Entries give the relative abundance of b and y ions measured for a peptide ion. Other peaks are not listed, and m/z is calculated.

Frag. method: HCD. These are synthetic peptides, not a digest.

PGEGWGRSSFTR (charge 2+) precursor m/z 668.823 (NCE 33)
155.081 : 26 [b2] | 175.119 : 71 [y1] | 276.167 : 10 [y2] | 284.124 : 18 [b3] | 341.146 : 9 [b4] |
423.235 : 8 [y3] | 457.709 : 3 [b9²⁺] | 498.754 : 6 [y8²⁺] | 510.267 : 8 [y4] | 527.265 : 100 [y9²⁺] |
531.244 : 3 [b10²⁺] | 581.767 : 8 [b11²⁺] | 591.786 : 5 [y10²⁺] | 597.299 : 25 [y5] | 620.297 : 13 [y11²⁺] |
740.347 : 7 [b7] | 914.411 : 3 [b9] | 1053.522 : 9 [y9] | 1061.480 : 8 [b10] | 1162.528 : 18 [b11]

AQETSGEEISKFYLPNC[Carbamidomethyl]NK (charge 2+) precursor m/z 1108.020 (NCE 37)
147.113 : 4 [y1] | 200.103 : 33 [b2] | 261.156 : 5 [y2] | 329.146 : 9 [b3] | 421.186 : 21 [y3] |
430.193 : 5 [b4] | 535.229 : 10 [y4] | 632.282 : 100 [y5] | 703.289 : 5 [b7] | 745.366 : 17 [y6] |
908.429 : 7 [y7] | 1055.498 : 8 [y8] | 1270.625 : 5 [y10]

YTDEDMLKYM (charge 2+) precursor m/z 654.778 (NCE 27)
150.058 : 28 [y1] | 265.118 : 64 [b2] | 313.122 : 67 [y2] | 380.145 : 16 [b3] | 441.217 : 60 [y3] |
498.721 : 2 [b8²⁺] | 509.188 : 8 [b4] | 554.301 : 23 [y4] | 573.246 : 4 [y9²⁺] | 580.252 : 3 [b9²⁺] |
624.215 : 14 [b5] | 685.341 : 16 [y5] | 755.255 : 16 [b6] | 800.368 : 27 [y6] | 868.339 : 24 [b7] |
929.411 : 22 [y7] | 996.434 : 26 [b8] | 1044.438 : 100 [y8] | 1145.485 : 47 [y9] | 1159.498 : 20 [b9]

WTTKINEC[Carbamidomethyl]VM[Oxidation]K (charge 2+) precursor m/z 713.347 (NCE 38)
147.113 : 51 [y1] | 288.134 : 30 [b2] | 294.148 : 100 [y2] | 393.217 : 16 [y3] | 517.277 : 4 [b4] |
519.260 : 11 [y8²⁺] | 553.247 : 27 [y4] | 569.783 : 3 [y9²⁺] | 620.307 : 4 [y10²⁺] | 630.361 : 16 [b5] |
682.290 : 16 [y5] | 796.333 : 42 [y6] | 873.446 : 14 [b7] | 909.417 : 28 [y7] | 1033.477 : 5 [b8] |
1037.512 : 9 [y8] | 1138.559 : 5 [y9]

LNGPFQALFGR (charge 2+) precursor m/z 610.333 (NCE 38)
175.119 : 15 [y1] | 228.134 : 1 [b2] | 232.140 : 21 [y2] | 346.198 : 1 [y6²⁺] | 379.209 : 36 [y3] |
419.732 : 1 [y7²⁺] | 468.259 : 13 [y8²⁺] | 492.293 : 44 [y4] | 496.769 : 2 [y9²⁺] | 529.277 : 1 [b5] |
563.330 : 100 [y5] | 691.389 : 71 [y6] | 838.457 : 50 [y7] | 935.510 : 17 [y8] | 992.531 : 43 [y9]

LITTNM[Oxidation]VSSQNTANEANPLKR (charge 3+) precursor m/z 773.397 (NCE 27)
175.119 : 12 [y1] | 227.175 : 65 [b2] | 303.214 : 5 [y2] | 328.223 : 19 [b3] | 429.271 : 2 [b4] |
471.262 : 7 [y8²⁺] | 506.780 : 5 [y9²⁺] | 513.351 : 18 [y4] | 557.304 : 5 [y10²⁺] | 614.326 : 10 [y11²⁺] |
627.394 : 9 [y5] | 678.355 : 8 [y12²⁺] | 690.349 : 5 [b6] | 721.871 : 18 [y13²⁺] | 765.387 : 99 [y14²⁺] |
789.417 : 3 [b7] | 814.921 : 53 [y15²⁺] | 827.473 : 6 [y7] | 888.439 : 26 [y16²⁺] | 941.516 : 19 [y8] |
945.460 : 45 [y17²⁺] | 995.984 : 40 [y18²⁺] | 1012.553 : 12 [y9] | 1046.508 : 100 [y19²⁺] | 1103.050 : 3 [y20²⁺] |
1113.601 : 4 [y10] | 1227.644 : 6 [y11] | 1442.735 : 3 [y13] | 1529.767 : 6 [y14]

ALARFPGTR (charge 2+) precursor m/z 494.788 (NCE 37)
175.119 : 100 [y1] | 185.128 : 59 [b2] | 215.624 : 4 [y4²⁺] | 256.166 : 8 [b3] | 276.167 : 5 [y2] |
333.188 : 4 [y3] | 402.727 : 7 [y7²⁺] | 412.267 : 29 [b4] | 430.241 : 65 [y4] | 559.335 : 10 [b5] |
577.309 : 53 [y5] | 656.388 : 4 [b6] | 713.409 : 18 [b7] | 814.457 : 12 [b8]

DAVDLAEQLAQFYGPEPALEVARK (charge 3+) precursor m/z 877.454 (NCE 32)
147.113 : 15 [y1] | 187.071 : 56 [b2] | 286.140 : 32 [b3] | 303.214 : 11 [y2] | 374.251 : 11 [y3] |
401.167 : 67 [b4] | 442.272 : 21 [y8²⁺] | 473.319 : 15 [y4] | 514.251 : 25 [b5] | 555.319 : 25 [y10²⁺] |
583.830 : 20 [y11²⁺] | 585.288 : 10 [b6] | 602.362 : 15 [y5] | 838.444 : 19 [y15²⁺] | 883.536 : 100 [y8] |
894.986 : 19 [y16²⁺] | 955.473 : 13 [b9] | 959.015 : 11 [y17²⁺] | 1023.536 : 13 [y18²⁺] | 1059.055 : 15 [y19²⁺] |
1109.631 : 53 [y10] | 1166.653 : 96 [y11] | 1329.716 : 52 [y12] | 1476.785 : 27 [y13] | 1604.843 : 15 [y14] |
1675.880 : 14 [y15]

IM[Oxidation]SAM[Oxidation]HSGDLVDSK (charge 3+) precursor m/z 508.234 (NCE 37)
147.113 : 26 [y1] | 234.145 : 100 [y2] | 261.127 : 12 [b2] | 348.159 : 1 [b3] | 349.172 : 34 [y3] |
352.149 : 2 [b6²⁺] | 419.196 : 1 [b4] | 448.240 : 9 [y4] | 479.235 : 13 [y9²⁺] | 481.689 : 5 [b9²⁺] |
552.753 : 5 [y10²⁺] | 561.324 : 13 [y5] | 566.231 : 1 [b5] | 588.272 : 3 [y11²⁺] | 631.788 : 6 [y12²⁺] |
676.351 : 3 [y6] | 705.305 : 4 [y13²⁺] | 733.373 : 19 [y7] | 820.405 : 29 [y8] | 957.464 : 15 [y9] |
962.371 : 7 [b9]

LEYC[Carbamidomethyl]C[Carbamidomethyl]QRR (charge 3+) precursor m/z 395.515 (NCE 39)
175.119 : 100 [y1] | 243.134 : 9 [b2] | 310.158 : 14 [y4²⁺] | 390.174 : 30 [y5²⁺] | 471.705 : 74 [y6²⁺] |
536.227 : 46 [y7²⁺]

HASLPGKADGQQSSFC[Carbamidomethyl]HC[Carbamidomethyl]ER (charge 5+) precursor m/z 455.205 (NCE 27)
175.119 : 9 [y1] | 209.103 : 47 [b2] | 296.135 : 43 [b3] | 301.129 : 6 [y4²⁺] | 304.162 : 6 [y2] |
381.145 : 24 [y5²⁺] | 381.716 : 4 [b8²⁺] | 409.219 : 66 [b4] | 439.230 : 14 [b9²⁺] | 454.679 : 25 [y6²⁺] |
455.557 : 32 [b14³⁺] | 464.192 : 27 [y3] | 467.741 : 12 [b10²⁺] | 498.195 : 53 [y7²⁺] | 531.770 : 31 [b11²⁺] |
541.711 : 100 [y8²⁺] | 563.294 : 7 [b6] | 601.251 : 33 [y4] | 605.740 : 8 [y9²⁺] | 621.934 : 8 [y16³⁺] |
761.282 : 22 [y5] | 908.350 : 5 [y6] | 995.382 : 5 [y7]

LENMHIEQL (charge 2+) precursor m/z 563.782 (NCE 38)
132.102 : 30 [y1] | 243.134 : 80 [b2] | 260.160 : 6 [y2] | 313.142 : 2 [b5²⁺] | 357.177 : 23 [b3] |
389.203 : 2 [y3] | 434.205 : 1 [b7²⁺] | 488.217 : 6 [b4] | 625.276 : 100 [b5] | 639.346 : 11 [y5] |
738.360 : 22 [b6] | 770.387 : 2 [y6] | 867.403 : 27 [b7] | 884.429 : 9 [y7] | 995.461 : 5 [b8] |
1013.472 : 3 [y8]

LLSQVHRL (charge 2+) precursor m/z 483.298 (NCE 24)
132.102 : 1 [y1] | 227.175 : 30 [b2] | 288.203 : 12 [y2] | 314.207 : 5 [b3] | 326.698 : 1 [y5²⁺] |
370.214 : 73 [y6²⁺] | 417.751 : 19 [b7²⁺] | 425.262 : 27 [y3] | 426.756 : 45 [y7²⁺] | 442.266 : 4 [b4] |
524.330 : 19 [y4] | 541.334 : 5 [b5] | 652.389 : 14 [y5] | 678.393 : 7 [b6] | 739.421 : 100 [y6] |
852.505 : 7 [y7]